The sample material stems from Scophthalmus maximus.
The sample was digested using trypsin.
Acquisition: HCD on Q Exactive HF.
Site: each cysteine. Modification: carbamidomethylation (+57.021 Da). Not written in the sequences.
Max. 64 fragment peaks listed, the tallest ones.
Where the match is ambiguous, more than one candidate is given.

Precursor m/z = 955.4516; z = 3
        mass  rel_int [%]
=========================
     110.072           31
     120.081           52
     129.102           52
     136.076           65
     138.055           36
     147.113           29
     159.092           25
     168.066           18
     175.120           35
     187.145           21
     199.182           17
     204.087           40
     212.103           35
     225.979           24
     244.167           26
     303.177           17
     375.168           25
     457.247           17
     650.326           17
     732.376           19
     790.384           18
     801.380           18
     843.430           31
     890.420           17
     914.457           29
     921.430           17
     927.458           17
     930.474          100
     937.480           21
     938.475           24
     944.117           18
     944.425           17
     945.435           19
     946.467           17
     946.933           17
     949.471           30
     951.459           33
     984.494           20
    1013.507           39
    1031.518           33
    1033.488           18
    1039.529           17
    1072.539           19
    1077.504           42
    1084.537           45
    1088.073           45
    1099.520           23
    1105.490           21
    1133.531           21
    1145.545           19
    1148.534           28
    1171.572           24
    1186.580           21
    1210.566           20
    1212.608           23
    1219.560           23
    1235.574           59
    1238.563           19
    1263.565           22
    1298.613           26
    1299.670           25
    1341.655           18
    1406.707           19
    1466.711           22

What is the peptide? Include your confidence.
LDIDKVDDVAQSCGISAM(+15.99)PTFQFYK
Match probability: 99%

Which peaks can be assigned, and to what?
120.081 is immonium F, 129.102 is y1-H2O, 136.076 is immonium Y, 147.113 is y1, 457.247 is y3, 650.326 is b12++, 732.376 is y5, 914.457 is b8, 930.474 is y7, 1013.507 is b9, 1033.488 is y18++, 1077.504 is y8, 1084.537 is b10, 1148.534 is y9, 1212.608 is b11, 1235.574 is y10

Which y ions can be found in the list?
y1, y3, y5, y7, y8, y9, y10 and y18.

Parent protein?
Thioredoxin domain-containing protein (F2P81_018309, A0A6A4SE91), residues 96 to 120 (shared; other genes: 1).